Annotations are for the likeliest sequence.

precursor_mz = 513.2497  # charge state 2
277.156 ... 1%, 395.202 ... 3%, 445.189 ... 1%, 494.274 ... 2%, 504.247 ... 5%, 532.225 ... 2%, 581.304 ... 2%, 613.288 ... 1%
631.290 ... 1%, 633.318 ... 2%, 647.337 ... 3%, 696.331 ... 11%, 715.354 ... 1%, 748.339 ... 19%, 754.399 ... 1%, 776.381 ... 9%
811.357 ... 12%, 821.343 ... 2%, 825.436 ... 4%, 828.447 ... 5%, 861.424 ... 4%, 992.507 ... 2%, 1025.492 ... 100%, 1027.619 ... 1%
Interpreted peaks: 395.202 (y3 +GYR); 494.274 (y4 +V); 581.304 (y5 +S); 696.331 (y6 +D); 811.357 (y7 +D); 445.189 (b3 +K(hib)DD); 532.225 (b4 +S); 631.290 (b5 +V); 613.288 (b5-H2O); 504.247 (precursor-H2O++); 1025.492 (precursor)
Peptide call: K(hib)DDSVGYR (0.90)
Precursor error: +2.2 ppm
Species: Mus musculus
Stretches of unproven order: G6-R8

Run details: The biological material was derived from Mus musculus. The study asks whether protein lactylation drives the transition from acute kidney injury to chronic kidney disease in mice. Severe and moderate ischemic AKI models (35 or 25 min bilateral renal ischemia) were compared, and the lactylome of kidney tissue was profiled over time after injury. The sample: material: kidney. Proteins were cut into peptides with trypsin. Acquisition was done on timsTOF Pro. These are deconvoluted peaks, so an ion of higher charge, the precursor included, can appear at its 1+ m/z.